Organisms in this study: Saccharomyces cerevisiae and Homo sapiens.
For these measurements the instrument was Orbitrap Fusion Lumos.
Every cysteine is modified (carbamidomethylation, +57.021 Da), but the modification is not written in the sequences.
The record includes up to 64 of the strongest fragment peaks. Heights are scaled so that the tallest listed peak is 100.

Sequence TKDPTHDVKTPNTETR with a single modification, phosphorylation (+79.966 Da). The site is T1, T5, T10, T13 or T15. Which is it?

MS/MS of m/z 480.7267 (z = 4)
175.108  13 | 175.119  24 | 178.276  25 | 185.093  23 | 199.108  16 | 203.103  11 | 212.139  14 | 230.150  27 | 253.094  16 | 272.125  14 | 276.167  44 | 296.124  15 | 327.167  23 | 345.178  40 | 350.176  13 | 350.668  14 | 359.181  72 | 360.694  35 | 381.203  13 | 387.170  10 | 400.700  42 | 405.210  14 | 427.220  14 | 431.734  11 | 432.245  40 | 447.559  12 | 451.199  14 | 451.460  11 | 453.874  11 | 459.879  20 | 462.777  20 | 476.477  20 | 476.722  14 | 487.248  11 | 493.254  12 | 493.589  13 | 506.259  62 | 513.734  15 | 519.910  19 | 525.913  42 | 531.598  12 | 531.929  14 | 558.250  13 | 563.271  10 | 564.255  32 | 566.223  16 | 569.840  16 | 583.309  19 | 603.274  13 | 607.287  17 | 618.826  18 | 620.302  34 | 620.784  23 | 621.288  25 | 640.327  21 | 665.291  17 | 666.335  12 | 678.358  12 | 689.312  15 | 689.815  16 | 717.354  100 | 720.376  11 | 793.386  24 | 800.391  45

It is on T10, making the peptide TKDPTHDVKT(+79.97)PNTETR. Evidence: y6^2 at 359.181, y4 at 506.259 and y6 at 717.354. Fits T10. Does not fit T13. The assignment to T10 agrees with y11^3 at 459.879, y8^2 at 513.734 and y10^2 at 620.784, while the assignment to T5 does not. When tested against y6^2 at 359.181, y4 at 506.259 and y6 at 717.354, the placement at T10 holds and the placement at T15 does not.

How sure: 99%
Identified fragments: 717.35: y6, 359.18: y6^2, 506.26: y4, 800.39: y7-98, 276.17: y2, 525.91: y13^3, 400.70: y7-98^2, 345.18: b3, 620.30: y5, 564.26: y14^3, 230.15: b2, 621.29: y10^2 13C, 175.12: y1, 620.78: y10^2, 327.17: b3-18, 640.33: y11-98^2, 476.48: precursor-17^4, 459.88: y11^3, 199.11: internal-PT, 253.09: internal-HD, 689.82: y11^2 13C, 513.73: y8^2, 689.31: y11^2, 451.20: internal-DPTH, 212.14: b2-18, 350.67: y6-17^2, 405.21: y3, 476.72: precursor-17^4 13C, 603.27: y5-17, 350.18: y6-18^2, 678.36: internal-PTHDVK, 563.27: y9^2